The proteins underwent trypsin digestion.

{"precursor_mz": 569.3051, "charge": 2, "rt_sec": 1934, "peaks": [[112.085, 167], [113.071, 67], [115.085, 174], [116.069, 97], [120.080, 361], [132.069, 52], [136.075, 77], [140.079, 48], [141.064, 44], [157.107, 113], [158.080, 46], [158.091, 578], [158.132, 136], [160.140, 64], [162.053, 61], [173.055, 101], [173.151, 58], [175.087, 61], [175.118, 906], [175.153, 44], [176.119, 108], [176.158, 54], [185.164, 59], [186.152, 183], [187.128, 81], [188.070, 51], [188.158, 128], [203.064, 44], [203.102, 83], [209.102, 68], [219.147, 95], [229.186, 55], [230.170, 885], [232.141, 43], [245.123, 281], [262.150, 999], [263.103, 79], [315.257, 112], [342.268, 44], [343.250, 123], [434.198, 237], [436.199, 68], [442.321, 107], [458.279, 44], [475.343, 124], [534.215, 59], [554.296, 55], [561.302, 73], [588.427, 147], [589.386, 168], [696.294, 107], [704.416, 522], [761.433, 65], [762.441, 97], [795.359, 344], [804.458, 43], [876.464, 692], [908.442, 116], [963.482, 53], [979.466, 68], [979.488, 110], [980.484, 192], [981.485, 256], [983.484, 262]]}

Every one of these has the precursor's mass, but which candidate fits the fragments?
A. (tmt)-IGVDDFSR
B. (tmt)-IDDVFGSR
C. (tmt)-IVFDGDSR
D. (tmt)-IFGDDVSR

Chosen: C ((tmt)-IVFDGDSR). The b and y ions that match come to 6 for A, 7 for B, 12 for C and 6 for D.

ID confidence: 0.99
Peak assignments:
- 262.15: y2
- 175.12: y1
- 230.17: intact tag
- 876.46: b6
- 158.09: y1-NH3
- 704.42: b4
- 120.08: immonium F
- 795.36: y7
- 245.12: y2-NH3
- 434.20: y4
- 589.39: b3
- 112.09: immonium R-NH3
- 343.25: b1
- 157.11: y1-H2O
- 315.26: a1
- 442.32: b2
- 696.29: y6
- 173.06: DG internal
- 263.10: FD internal
- 761.43: b5
- 963.48: b7
- 203.06: DS internal